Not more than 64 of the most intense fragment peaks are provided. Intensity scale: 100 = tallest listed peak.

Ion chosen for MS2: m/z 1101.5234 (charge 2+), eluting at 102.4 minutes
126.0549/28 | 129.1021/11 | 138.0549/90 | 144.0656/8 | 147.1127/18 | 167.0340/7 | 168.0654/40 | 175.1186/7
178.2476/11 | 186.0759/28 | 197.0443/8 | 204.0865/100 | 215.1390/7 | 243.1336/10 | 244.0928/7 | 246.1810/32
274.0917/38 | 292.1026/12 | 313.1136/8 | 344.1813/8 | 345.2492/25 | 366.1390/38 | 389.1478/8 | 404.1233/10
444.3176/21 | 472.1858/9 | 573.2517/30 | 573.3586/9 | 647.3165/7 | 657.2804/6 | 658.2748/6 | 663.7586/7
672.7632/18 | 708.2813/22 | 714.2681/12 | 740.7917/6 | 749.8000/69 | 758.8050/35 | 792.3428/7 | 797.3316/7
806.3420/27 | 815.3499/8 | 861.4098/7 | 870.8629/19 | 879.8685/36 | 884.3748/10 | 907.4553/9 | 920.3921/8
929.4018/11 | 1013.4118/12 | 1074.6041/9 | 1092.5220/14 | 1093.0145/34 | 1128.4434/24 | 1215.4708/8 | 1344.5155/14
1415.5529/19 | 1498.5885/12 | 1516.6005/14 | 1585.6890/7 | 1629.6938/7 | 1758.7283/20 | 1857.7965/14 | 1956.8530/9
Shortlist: {"C[+57.0215]EVMH[+57.0215]GIEDSEATLEVVVK": "50%", "C[+57.0215]EVM[+57.0215]HGIEDSEATLEVVVK": "25%", "something else": "25%"}
The site of the modification is ambiguous.
Measured neutral mass: 2201.032 Da
Explained peaks, taking the likeliest candidate:
y1 147.1127
y2 246.1810
y3 345.2492
y4 444.3176
y5 573.3586
y10 1074.6041
y16(2+) 907.4553
b3 389.1478
b5 714.2681
b7 884.3748
b8 1013.4118
b9 1128.4434
b10 1215.4708
b11 1344.5155
b11(2+) 672.7632
b12 1415.5529
b12(2+) 708.2813
b13 1516.6005
b13(2+) 758.8050
b14 1629.6938
b14(2+) 815.3499
b15 1758.7283
b15(2+) 879.8685
b16 1857.7965
b16(2+) 929.4018
b17 1956.8530
y1-H2O 129.1021
b11-H2O(2+) 663.7586
b13-H2O 1498.5885
b13-H2O(2+) 749.8000
b14-H2O(2+) 806.3420
b15-H2O(2+) 870.8629
b16-H2O(2+) 920.3921
p-H2O(2+) 1092.5220
p-NH3(2+) 1093.0145
TL internal 215.1390
IE internal 243.1336
TLE internal 344.1813

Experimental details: Taxon: Homo sapiens. Conditions of this sample: material: intervertebral disc; extract: 4M guanidine hydrochloride extract, tryptic peptides; fraction: high pH reversed-phase fraction 2. Digestion protease: trypsin. Which instrument and fragmentation? Orbitrap Fusion Lumos and HCD.